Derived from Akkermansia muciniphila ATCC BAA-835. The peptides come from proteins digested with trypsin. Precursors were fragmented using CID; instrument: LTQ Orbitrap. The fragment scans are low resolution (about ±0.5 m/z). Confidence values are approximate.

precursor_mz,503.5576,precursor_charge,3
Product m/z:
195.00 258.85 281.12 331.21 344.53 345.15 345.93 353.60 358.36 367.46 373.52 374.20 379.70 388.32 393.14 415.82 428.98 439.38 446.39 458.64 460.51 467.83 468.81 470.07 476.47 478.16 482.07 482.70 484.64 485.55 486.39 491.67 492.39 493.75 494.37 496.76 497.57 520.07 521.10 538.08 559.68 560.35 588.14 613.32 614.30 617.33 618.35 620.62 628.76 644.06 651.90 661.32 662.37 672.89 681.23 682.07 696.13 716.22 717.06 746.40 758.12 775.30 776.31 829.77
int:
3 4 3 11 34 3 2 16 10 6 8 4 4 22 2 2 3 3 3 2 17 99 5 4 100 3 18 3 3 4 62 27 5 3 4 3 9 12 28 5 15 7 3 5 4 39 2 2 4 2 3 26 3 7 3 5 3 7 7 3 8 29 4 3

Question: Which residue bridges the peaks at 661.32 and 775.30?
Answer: The gap is 113.98, which matches asparagine (N), residue mass 114.04.

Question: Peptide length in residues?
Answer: It contains 12 residues.

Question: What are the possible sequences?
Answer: QM[Oxidation]DM[Oxidation]PVNPC[Carbamidomethyl]KEK
ID confidence: 99%

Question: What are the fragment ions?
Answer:
y5 661.32
y5++ 331.21
y6 775.30
y6++ 388.32
y8++ 486.39
y9++ 559.68
b4 538.08
b4-H2O 520.07
b4-NH3 521.10
y10++ or b10++ 617.33
prec-H2O+++ 497.57
y5 isotope 662.37
y6 isotope 776.31

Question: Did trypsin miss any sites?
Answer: 1, after K10.

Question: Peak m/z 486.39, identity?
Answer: m/z 486.39 is labelled y8++, which refers to the last 8 residues (PVNPCKEK), charge 2+.